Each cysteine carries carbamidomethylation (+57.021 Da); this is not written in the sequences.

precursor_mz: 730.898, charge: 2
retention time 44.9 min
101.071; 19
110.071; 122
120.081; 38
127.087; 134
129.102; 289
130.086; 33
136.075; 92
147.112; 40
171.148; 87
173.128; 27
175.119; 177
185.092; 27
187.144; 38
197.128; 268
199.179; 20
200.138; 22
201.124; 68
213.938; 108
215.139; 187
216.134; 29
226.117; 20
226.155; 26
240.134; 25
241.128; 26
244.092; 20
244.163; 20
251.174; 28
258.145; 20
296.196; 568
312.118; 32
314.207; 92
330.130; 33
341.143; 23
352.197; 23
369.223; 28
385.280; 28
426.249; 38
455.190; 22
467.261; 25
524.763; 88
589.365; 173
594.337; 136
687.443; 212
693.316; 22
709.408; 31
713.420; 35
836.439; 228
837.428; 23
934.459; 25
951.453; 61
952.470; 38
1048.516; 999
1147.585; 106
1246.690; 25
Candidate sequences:
  LTVVPDQNPAGPPR (almost certain, 99%)
Bond coverage: 9 of 13
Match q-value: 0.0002
Source protein: mitogen-activated protein kinase kinase (DPMN_024512, A0A9D4LP16)
Protein positions: 20-33
Protein's organism: Dreissena polymorpha
Precursor neutral mass: 1459.781 Da
Residues whose order the peaks leave open: L1-T2, Q7-N8, P9-A10
Matched peaks:
101.071; 19 "Imm-Q"
110.071; 122 "none"
120.081; 38 "none"
127.087; 134 "none"
129.102; 289 "none"
130.086; 33 "none"
136.075; 92 "none"
147.112; 40 "none"
171.148; 87 "none"
173.128; 27 "int. TV-CO"
175.119; 177 "y(1)"
185.092; 27 "none"
187.144; 38 "a(2)"
197.128; 268 "b(2)-H2O"
199.179; 20 "none"
200.138; 22 "none"
201.124; 68 "int. TV"
213.938; 108 "none"
215.139; 187 "b(2)"
216.134; 29 "none"
226.117; 20 "int. PAG"
226.155; 26 "none"
240.134; 25 "none"
241.128; 26 "none"
244.092; 20 "int. DQ"
244.163; 20 "none"
251.174; 28 "none"
258.145; 20 "none"
296.196; 568 "b(3)-H2O"
312.118; 32 "none"
314.207; 92 "b(3)"
330.130; 33 "none"
341.143; 23 "int. PDQ"
352.197; 23 "y(3)-NH3"
369.223; 28 "y(3)"
385.280; 28 "none"
426.249; 38 "y(4)"
455.190; 22 "int. PDQN"
467.261; 25 "none"
524.763; 88 "y(10)++"
589.365; 173 "none"
594.337; 136 "y(6)"
687.443; 212 "none"
693.316; 22 "none"
709.408; 31 "none"
713.420; 35 "none"
836.439; 228 "y(8)"
837.428; 23 "none"
934.459; 25 "none"
951.453; 61 "y(9)"
952.470; 38 "none"
1048.516; 999 "y(10)"
1147.585; 106 "y(11)"
1246.690; 25 "none"

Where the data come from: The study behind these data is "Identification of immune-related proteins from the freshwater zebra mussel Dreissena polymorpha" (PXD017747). organism=Dreissena polymorpha. Protease used: trypsin. Instrument used: Q Exactive HF.